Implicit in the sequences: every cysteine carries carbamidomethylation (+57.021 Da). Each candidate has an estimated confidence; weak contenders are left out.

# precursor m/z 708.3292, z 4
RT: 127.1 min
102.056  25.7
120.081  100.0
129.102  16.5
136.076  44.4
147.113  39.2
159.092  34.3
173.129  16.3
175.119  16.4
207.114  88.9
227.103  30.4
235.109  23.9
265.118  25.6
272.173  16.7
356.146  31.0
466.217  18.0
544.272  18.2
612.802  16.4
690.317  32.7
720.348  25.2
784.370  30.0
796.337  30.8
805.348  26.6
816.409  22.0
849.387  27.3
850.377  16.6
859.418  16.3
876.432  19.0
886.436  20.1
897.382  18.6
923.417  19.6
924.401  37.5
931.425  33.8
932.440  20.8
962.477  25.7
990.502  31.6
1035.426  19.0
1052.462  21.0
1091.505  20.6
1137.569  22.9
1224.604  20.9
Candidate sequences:
#1 SFGTRPLSSGFSPEEAQQQDEEFEK	high
Mods: none; Monoisotopic mass: 2829.2729 Da; Explained intensity: 50%; Bond coverage: 8 of 24; Source protein: 182 kDa tankyrase-1-binding protein (TNKS1BP1, Q9C0C2); Protein positions: 976-1000; Taxon: Homo sapiens; Observed mass: 2829.288 Da; Order taken from the database: S1-F2, G3-G10, P13-Q17, D20-E24
Assignments:
102.056 → immonium E
120.081 → immonium F
129.102 → y(1)-H2O
147.113 → y(1)
207.114 → a(2)
227.103 → internal PE
235.109 → b(2)
356.146 → internal PEE
612.802 → b(12)^2+
796.337 → y(6)
924.401 → y(7)
990.502 → b(10)
1035.426 → y(8)-NH3
1052.462 → y(8)
1137.569 → b(11)
1224.604 → b(12)

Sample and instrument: The sample analysed here came from Homo sapiens. Recorded for this sample: material: colorectal tissue, microdissected cells (FFPE); clinical group: adenoma. Protein cleavage by trypsin. Acquired with HCD fragmentation.